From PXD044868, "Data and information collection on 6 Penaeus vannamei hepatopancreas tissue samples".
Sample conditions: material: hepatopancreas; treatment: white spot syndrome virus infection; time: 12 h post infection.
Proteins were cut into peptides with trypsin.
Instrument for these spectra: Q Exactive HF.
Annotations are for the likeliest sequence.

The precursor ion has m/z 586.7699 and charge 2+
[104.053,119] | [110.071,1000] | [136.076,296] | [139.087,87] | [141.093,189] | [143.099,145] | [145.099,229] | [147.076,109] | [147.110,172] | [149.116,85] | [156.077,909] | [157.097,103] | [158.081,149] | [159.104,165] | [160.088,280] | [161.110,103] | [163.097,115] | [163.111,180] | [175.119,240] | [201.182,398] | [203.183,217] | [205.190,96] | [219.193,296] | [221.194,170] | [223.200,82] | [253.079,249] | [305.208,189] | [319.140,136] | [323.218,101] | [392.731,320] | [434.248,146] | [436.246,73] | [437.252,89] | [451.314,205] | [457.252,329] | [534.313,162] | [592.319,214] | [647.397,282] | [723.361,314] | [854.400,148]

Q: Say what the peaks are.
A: 156.077 -> y1; 319.140 -> y2; 434.248 -> b1; 592.319 -> b3; 723.361 -> b4; 854.400 -> b5; 104.053 -> M immonium; 110.071 -> H immonium; 136.076 -> Y immonium

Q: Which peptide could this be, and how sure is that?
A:
1. (+304.21)-ESAMMYH (high, 98%)